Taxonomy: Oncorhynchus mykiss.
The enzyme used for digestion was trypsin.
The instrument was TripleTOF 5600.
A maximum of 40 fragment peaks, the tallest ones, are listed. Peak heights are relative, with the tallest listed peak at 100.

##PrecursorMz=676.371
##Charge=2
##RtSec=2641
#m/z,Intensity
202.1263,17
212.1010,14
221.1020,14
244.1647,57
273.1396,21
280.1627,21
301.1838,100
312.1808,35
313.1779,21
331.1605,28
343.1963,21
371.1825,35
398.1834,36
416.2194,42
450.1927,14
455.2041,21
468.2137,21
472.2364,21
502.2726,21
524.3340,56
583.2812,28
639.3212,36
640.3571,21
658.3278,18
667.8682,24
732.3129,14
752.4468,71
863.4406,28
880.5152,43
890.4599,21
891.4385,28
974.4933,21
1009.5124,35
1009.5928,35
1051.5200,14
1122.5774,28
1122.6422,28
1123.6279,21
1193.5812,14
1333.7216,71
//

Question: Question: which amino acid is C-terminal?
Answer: R, that is, arginine.

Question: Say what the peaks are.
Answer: 212.1010 -> b2-H2O | 312.1808 -> y2 | 343.1963 -> b3 | 472.2364 -> b4 | 524.3340 -> y4 | 583.2812 -> b5-NH3 | 667.8682 -> prec-NH3++ | 752.4468 -> y6 | 880.5152 -> y7 | 1122.6422 -> y9

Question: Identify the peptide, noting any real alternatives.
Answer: QTLEQIDVIHR [0.99]

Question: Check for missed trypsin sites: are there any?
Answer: None present.

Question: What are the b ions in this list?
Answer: b3 and b4.